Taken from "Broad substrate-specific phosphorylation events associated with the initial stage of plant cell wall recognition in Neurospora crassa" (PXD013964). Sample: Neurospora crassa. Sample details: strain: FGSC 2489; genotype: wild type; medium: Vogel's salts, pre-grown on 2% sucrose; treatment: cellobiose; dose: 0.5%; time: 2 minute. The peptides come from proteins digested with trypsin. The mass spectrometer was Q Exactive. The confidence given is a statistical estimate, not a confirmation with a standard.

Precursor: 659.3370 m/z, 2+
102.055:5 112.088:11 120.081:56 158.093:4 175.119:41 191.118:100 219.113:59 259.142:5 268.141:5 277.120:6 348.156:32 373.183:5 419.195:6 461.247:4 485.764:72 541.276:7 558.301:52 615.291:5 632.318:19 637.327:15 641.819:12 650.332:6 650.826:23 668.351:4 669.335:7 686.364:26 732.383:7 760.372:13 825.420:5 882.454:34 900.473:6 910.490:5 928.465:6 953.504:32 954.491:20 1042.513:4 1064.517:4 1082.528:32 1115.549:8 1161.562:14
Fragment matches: 102.055 -> immonium E | 112.088 -> immonium R-NH3 | 120.081 -> immonium F | 158.093 -> y1-NH3+ | 175.119 -> y1+ | 191.118 -> a2+ | 219.113 -> b2+ | 259.142 -> y2-NH3+ | 277.120 -> FE internal | 348.156 -> b3+ | 373.183 -> y3-NH3+ | 419.195 -> b4+ | 461.247 -> y4+ | 485.764 -> y9++ | 541.276 -> y5-NH3+ | 558.301 -> y5+ | 615.291 -> b6-NH3+ | 632.318 -> b6+ | 650.332 -> parent-H2O++ | 650.826 -> parent-NH3++ | 668.351 -> y6-H2O+ | 669.335 -> y6-NH3+ | 686.364 -> y6+ | 732.383 -> a7+ | 760.372 -> b7+ | 882.454 -> y8-NH3+ | 900.473 -> a9+ | 928.465 -> b9+ | 953.504 -> y9-NH3+ | 1042.513 -> b10+ | 1082.528 -> y10-NH3+
ID: AFEAGRQPANTR (prob. 0.99)
Chemical formula: C55H88N20O18
Mass error: +0.7 ppm
Explained intensity: 89%
Backbone bonds with an ion: 9 of 11
Protein match: 40S ribosomal protein S8 (NCU08500, V5IPM8)
Location: 26-37
Measured neutral mass: 1316.659 Da